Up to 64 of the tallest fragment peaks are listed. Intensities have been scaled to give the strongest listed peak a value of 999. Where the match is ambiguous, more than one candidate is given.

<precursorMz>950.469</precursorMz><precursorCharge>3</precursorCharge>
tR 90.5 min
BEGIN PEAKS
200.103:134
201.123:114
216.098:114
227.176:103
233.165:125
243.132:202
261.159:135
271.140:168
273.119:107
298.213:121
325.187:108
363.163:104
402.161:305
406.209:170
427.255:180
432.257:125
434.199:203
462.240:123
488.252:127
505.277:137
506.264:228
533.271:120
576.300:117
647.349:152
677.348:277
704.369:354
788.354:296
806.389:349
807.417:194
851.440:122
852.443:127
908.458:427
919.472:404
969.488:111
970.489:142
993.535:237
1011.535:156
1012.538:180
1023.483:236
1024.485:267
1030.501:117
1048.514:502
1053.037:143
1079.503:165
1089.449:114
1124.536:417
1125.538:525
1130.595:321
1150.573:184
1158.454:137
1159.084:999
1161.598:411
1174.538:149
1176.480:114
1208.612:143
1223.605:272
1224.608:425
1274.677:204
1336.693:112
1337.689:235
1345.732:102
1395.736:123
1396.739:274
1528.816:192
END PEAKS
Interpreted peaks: 273.119 b4, 298.213 int(ALL), 402.161 b5, 427.255 int(ALLE), 576.300 y5, 677.348 y6, 806.389 y7, 919.472 y8, 1030.501 y9-H2O, 1048.514 y9, 1089.449 b11, 1161.598 y10, 1176.480 b12, 1224.608 y22 2+, 1274.677 y11, 1345.732 y12
Possible peptides:
- SGGAEPDQFEASISQALLELETNSDLK - probable, 90%
Modifications: none
Elemental formula: C121H193N31O48
Calculated monoisotopic mass: 2848.3614 Da
Share of listed intensity explained: 28%
Bond coverage: 12 of 26
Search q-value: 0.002
From protein: 40S ribosomal protein S7 (100114772, A0A7M7QMA7)
Residues: 12-38
Neutral mass: 2848.385 Da
Order not shown by the fragments: S1-A4, P6-A11, I13-Q15, N23-K27

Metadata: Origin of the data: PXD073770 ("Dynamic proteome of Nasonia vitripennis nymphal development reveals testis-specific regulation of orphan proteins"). The sample was obtained from Nasonia vitripennis. The protease here was trypsin. MS instrument: Q Exactive HF.